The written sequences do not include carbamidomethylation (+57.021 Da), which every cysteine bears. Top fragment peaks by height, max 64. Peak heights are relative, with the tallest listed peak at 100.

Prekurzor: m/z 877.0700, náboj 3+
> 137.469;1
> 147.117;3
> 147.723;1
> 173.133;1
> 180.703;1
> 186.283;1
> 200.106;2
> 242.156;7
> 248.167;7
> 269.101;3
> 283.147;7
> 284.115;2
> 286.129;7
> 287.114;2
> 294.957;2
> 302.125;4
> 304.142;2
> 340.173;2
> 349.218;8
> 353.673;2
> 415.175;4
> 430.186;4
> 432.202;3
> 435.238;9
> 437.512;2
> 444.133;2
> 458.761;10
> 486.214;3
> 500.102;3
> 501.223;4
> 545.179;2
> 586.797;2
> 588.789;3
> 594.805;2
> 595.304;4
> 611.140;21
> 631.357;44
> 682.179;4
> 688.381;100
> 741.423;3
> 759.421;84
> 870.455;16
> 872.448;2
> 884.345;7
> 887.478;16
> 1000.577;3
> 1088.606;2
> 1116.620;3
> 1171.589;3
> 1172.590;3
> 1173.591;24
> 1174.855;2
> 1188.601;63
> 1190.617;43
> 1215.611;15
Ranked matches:
1) SHVQGDRMEGQRCSLQAGPGQTTK selected as M+1: doubtful
2) SHVQGDRMEGQ(deam)RCSLQAGPGQTTK: doubtful
3) SHVQGDRMEGQRCSLQAGPGQ(deam)TTK: doubtful
4) SHVQGDRMEGQRCSLQ(deam)AGPGQTTK: doubtful
What each peak is, assuming the first: none

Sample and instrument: Species: Homo sapiens. The technique used to fragment the peptides was HCD.